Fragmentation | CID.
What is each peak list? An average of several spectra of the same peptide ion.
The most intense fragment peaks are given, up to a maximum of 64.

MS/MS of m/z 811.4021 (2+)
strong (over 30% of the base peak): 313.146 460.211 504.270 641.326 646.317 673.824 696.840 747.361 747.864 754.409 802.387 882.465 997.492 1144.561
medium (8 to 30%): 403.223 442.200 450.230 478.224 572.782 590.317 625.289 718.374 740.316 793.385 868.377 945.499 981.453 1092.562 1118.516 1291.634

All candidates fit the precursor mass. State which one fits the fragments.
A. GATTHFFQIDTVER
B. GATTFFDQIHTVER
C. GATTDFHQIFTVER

B, peptide GATTFFDQIHTVER.

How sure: very strong
Fragment assignments:
313.146 b4-H2O
403.223 y3
450.230 a5
460.211 b5-H2O
478.224 b5
504.270 y4
572.782 y9^2
625.289 b6
641.326 y5
646.317 y10^2
696.840 y11^2
740.316 b7
747.361 y12^2
747.864 y12^2 13C
754.409 y6
802.387 prec-H2O^2
868.377 b8
882.465 y7
981.453 b9
997.492 y8
1118.516 b10
1144.561 y9
1291.634 y10